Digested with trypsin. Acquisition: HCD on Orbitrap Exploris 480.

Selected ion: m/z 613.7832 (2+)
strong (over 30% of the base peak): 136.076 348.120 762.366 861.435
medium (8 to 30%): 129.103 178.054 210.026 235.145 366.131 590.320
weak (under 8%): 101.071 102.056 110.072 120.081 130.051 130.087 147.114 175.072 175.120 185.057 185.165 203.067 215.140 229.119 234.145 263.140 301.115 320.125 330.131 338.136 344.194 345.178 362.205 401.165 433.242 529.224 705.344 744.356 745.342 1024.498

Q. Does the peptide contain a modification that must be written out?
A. No, nothing to report.

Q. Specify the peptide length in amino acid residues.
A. Peptide length = 11 residues.

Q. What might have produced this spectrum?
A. DSYVGDEARSK (high, 90%)

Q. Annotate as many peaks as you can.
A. {"y1": 147.114, "y2": 234.145, "y5": 590.320, "y6": 705.344, "y7": 762.366, "y8": 861.435, "y9": 1024.498, "b2": 203.067, "b3": 366.131, "y1-H2O": 129.103, "y1-NH3": 130.087, "y7-H2O": 744.356, "y7-NH3": 745.342, "b2-H2O": 185.057, "b3-H2O": 348.120, "a2": 175.072, "a3": 338.136, "int(VGDE)": 401.165, "imm(E)": 102.056, "imm(Y)": 136.076}

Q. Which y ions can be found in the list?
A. y1, y2, y5, y6, y7, y8 and y9.

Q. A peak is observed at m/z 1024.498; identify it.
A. The peak at m/z 1024.498 is assigned to y9, which represents the last 9 residues (YVGDEARSK), charge 1+.

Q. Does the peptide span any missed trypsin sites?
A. Yes, 1; the enzyme did not cut after R9.

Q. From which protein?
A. Actin, cytoplasmic 1 (Actb, Q3UGS0), residues 51 to 61.